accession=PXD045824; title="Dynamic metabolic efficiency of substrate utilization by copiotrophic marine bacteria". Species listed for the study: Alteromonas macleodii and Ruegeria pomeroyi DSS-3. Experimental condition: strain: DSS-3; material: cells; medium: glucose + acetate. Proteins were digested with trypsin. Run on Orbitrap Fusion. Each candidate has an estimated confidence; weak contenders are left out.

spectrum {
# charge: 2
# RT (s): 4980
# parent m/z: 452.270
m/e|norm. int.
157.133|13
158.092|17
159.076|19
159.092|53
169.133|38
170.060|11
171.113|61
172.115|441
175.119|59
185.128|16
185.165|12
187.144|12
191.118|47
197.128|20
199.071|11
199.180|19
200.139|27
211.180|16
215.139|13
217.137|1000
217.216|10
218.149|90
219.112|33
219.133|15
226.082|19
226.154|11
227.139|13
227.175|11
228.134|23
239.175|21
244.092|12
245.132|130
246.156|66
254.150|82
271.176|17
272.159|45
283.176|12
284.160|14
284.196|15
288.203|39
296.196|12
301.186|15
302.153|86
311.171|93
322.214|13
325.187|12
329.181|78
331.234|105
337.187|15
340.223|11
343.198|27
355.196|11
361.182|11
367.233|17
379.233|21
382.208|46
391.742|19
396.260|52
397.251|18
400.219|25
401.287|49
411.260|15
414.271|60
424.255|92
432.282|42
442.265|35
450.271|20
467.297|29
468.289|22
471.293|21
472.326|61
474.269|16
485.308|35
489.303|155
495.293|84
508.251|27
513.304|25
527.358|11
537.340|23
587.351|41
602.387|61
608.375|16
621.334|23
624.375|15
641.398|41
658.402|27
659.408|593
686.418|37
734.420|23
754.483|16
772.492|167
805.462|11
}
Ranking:
1. MLGLGTLAK - almost certain, 99%
Intensity explained: 57%; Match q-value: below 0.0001; From protein: Protein translocase subunit SecA 1 (secA1, Q5LWK0); Protein positions: 1-9; Taxon: Ruegeria pomeroyi; Precursor neutral mass: 902.525 Da; Order not shown by the fragments: A8-K9
Fragment assignments:
157.133,int(LA-CO)
159.076,int(GT)
185.128,int(LA)
187.144,int(TL-CO)
197.128,int(TL-H2O)
200.139,y(2)-H2O
215.139,int(TL)
217.137,a(2)
218.149,y(2)
228.134,int(GLG)
245.132,b(2)
254.150,int(LGT-H2O)
272.159,int(LGT)
302.153,b(3)
329.181,int(GLGT)
331.234,y(3)
343.198,int(GTLA)
414.271,y(4)-H2O
432.282,y(4)
471.293,y(5)-H2O
489.303,y(5)
602.387,y(6)
641.398,y(7)-H2O
659.408,y(7)
754.483,y(8)-H2O
772.492,y(8)
Probably co-isolated: VALLFEGR (2+, m/z 452.77): b(2) 171.113, y(1) 175.119, b(3) 284.196, y(3) 361.182, y(4) 508.251, y(5) 621.334, y(6) 734.420